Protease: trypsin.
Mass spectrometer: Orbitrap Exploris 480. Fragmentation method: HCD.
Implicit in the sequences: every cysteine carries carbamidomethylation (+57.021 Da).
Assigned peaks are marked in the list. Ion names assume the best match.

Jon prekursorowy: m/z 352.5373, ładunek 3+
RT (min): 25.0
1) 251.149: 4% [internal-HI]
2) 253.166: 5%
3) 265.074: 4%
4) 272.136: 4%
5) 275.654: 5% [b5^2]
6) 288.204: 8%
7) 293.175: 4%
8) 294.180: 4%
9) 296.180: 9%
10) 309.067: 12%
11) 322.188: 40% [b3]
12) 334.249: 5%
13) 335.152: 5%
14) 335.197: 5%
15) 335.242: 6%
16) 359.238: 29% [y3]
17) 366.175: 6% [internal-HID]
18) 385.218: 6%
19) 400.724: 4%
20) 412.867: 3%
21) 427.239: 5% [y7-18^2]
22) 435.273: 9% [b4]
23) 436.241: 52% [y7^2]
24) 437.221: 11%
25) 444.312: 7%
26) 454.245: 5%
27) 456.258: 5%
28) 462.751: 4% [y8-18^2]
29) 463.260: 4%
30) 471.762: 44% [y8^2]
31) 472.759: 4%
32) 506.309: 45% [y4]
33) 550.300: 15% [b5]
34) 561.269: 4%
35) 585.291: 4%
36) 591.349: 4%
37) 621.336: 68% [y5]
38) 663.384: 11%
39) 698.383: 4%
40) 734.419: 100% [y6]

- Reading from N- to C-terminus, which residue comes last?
  Alanine, written A.

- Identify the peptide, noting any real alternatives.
  LAHIDFLRA
Certainty: near certain, 99%

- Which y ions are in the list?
  y3, y4, y5, y6, y7 and y8.